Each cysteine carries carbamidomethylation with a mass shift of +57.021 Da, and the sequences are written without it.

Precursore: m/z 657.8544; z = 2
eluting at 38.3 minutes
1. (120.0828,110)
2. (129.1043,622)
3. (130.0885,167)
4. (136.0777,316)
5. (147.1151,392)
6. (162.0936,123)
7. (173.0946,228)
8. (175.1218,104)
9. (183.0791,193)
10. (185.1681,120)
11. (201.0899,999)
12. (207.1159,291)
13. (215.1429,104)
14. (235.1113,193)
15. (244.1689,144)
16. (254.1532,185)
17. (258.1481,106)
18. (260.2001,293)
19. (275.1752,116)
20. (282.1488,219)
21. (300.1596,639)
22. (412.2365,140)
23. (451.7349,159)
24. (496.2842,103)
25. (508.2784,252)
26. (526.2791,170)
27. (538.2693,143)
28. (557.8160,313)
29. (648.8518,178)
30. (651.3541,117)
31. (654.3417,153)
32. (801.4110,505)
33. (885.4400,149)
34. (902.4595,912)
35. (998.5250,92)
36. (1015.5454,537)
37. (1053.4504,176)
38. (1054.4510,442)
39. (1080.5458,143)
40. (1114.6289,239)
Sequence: EAVLTFQNHQK
Confidence: 0.99
Modifications: none
Calculated monoisotopic mass: 1313.6728 Da
Precursor error: +16.3 ppm
Bond coverage: 9 of 10
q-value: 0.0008
Protein's organism: Brochothrix thermosphacta
Precursor neutral mass: 1313.694 Da
Cleavage: one end was not made by the enzyme
Order not shown by the fragments: E1-A2
Peaks accounted for: {"b2": 201.0899, "y7": 902.4595, "b3": 300.1596, "y1-H2O": 129.1043, "y8": 1015.5454, "y6": 801.4110, "y1": 147.1151, "y9++": 557.8160, "y8++": 508.2784, "a2": 173.0946, "b3-H2O": 282.1488, "b2-H2O": 183.0791, "precursor-H2O++": 648.8518, "y4": 526.2791, "y1-NH3": 130.0885, "y7++": 451.7349, "y5": 654.3417, "y7-NH3": 885.4400, "y3": 412.2365, "y2": 275.1752, "imm(F)": 120.0828, "y2-NH3": 258.1481, "internal LT": 215.1429, "b5-H2O": 496.2842, "y8-NH3": 998.5250}

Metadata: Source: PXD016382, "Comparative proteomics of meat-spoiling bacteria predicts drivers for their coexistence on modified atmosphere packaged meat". Sample details: material: bacterial cells; medium: meat simulation medium; time: exponential growth phase. Digestion: trypsin. Measured on Q Exactive HF-X (HCD).